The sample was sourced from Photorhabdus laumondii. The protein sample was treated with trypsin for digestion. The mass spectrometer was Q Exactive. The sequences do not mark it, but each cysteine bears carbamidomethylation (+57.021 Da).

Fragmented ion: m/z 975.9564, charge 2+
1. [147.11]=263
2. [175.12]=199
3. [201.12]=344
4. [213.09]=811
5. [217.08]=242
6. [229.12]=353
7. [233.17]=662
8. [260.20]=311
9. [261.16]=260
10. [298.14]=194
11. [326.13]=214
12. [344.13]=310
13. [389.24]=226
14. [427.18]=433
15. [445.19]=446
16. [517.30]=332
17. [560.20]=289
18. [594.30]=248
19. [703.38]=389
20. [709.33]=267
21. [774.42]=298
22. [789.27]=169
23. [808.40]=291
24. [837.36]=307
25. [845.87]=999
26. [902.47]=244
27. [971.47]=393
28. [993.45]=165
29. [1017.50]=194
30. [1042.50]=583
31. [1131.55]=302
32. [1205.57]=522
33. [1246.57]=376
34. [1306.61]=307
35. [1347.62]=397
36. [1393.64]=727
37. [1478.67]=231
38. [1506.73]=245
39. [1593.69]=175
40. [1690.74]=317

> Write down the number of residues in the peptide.
The peptide has 17 residues.

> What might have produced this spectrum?
1) DLSEISTYAYVDNSAFR (almost certain, 99%)

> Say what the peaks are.
175.12 → y1
594.30 → y5
709.33 → y6
808.40 → y7
1042.50 → y9
1306.61 → y11
1393.64 → y12
1506.73 → y13
229.12 → b2
445.19 → b4
298.14 → b3-H2O
427.18 → b4-H2O
201.12 → a2

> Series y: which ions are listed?
y1, y5, y6, y7, y9, y11, y12 and y13.

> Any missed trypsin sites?
No, none.